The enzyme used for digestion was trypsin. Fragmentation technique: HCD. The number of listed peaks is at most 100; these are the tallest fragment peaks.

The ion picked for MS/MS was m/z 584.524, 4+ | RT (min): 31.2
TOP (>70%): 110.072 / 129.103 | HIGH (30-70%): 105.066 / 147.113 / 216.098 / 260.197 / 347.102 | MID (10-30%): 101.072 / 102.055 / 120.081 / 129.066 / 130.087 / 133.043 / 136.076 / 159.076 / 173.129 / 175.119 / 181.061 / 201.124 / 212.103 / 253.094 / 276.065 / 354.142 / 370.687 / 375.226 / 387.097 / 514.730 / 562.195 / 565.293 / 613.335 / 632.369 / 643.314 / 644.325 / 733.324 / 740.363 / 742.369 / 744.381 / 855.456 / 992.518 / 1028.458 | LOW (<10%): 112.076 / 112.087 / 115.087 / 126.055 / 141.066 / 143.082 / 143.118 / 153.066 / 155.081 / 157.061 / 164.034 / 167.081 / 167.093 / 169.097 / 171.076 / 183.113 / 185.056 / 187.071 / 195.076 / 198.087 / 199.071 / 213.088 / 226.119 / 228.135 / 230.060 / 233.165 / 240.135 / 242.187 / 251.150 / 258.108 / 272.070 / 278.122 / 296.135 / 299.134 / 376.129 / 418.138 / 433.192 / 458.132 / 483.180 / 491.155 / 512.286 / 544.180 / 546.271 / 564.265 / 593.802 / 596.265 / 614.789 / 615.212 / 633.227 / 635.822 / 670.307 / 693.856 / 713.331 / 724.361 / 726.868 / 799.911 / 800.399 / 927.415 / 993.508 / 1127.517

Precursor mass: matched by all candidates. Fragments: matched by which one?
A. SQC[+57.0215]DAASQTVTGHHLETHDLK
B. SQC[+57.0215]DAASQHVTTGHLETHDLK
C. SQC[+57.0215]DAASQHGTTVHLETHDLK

Final answer: A, SQC[+57.0215]DAASQTVTGHHLETHDLK. b and y ions that find a matching peak: 18 for A, 14 for B and 14 for C.

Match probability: 99%
Assigned peaks: 147.113 y1 | 260.197 y2 | 375.226 y3 | 512.286 y4 | 613.335 y5 | 742.369 y6 | 855.456 y7 | 992.518 y8 | 565.293 y9²⁺ | 593.802 y10²⁺ | 644.325 y11²⁺ | 693.856 y12²⁺ | 744.381 y13²⁺ | 216.098 b2 | 376.129 b3 | 491.155 b4 | 562.195 b5 | 633.227 b6 | 129.103 y1-H2O | 130.087 y1-NH3 | 242.187 y2-H2O | 724.361 y6-H2O | 635.822 y11-NH3²⁺ | 799.911 y14-NH3²⁺ | 198.087 b2-H2O | 199.071 b2-NH3 | 544.180 b5-H2O | 615.212 b6-H2O | 258.108 int. DAA | 278.122 int. TGH-H2O | 296.135 int. TGH | 347.102 int. C[+57.0215]DA | 354.142 int. THD | 418.138 int. C[+57.0215]DAA | 433.192 int. TGHH | 101.072 imm. Q | 102.055 imm. E | 110.072 imm. H | 133.043 imm. C(cam)